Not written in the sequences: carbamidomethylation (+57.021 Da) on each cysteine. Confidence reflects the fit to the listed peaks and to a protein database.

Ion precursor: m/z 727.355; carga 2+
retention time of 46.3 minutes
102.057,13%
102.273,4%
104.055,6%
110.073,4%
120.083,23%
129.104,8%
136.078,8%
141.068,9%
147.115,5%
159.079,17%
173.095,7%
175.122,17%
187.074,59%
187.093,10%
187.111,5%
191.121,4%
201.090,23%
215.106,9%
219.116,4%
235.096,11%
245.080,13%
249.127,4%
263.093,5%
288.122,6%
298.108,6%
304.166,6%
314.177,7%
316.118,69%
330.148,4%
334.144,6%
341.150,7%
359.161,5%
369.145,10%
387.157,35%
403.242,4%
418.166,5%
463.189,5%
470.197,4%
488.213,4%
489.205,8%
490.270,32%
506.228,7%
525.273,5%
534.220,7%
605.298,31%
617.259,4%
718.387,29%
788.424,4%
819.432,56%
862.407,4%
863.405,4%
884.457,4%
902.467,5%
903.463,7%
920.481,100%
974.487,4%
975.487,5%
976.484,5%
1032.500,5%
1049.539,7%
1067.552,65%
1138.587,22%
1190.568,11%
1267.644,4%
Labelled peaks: {"102.057": "E immonium", "120.083": "F immonium", "159.079": "a2", "173.095": "internal-EA-28", "175.122": "y1", "187.074": "b2", "187.111": "internal-SV", "191.121": "internal-AF-28", "201.090": "internal-EA", "219.116": "internal-AF", "245.080": "internal-DE", "249.127": "internal-FT", "288.122": "a3", "298.108": "b3-18", "304.166": "y2", "316.118": "b3", "359.161": "a4", "369.145": "b4-18", "387.157": "b4", "463.189": "internal-DEAF", "490.270": "y4", "525.273": "y9-18^2", "605.298": "y5", "617.259": "b6-18", "718.387": "y6", "819.432": "y7", "902.467": "y8-18", "920.481": "y8", "1049.539": "y9-18", "1067.552": "y9", "1138.587": "y10", "1267.644": "y11"}
Candidates, best first:
* ADEAFTTLDSVER	0.99
Modified residues: none
Chemical formula: C61H96N16O25
Explained intensity: 78%
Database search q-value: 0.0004
Source protein: Phenylalanine--tRNA ligase beta subunit (pheT, A0A1D2L887)
Location: 293-305

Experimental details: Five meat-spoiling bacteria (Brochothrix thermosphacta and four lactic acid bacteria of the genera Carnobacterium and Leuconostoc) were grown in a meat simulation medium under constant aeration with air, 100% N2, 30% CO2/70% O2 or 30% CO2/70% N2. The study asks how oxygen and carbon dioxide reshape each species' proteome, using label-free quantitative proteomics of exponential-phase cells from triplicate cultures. Experimental condition: material: bacterial cells; medium: meat simulation medium; time: exponential growth phase. Cleavage enzyme: trypsin. Spectra were recorded on Q Exactive HF-X using HCD fragmentation.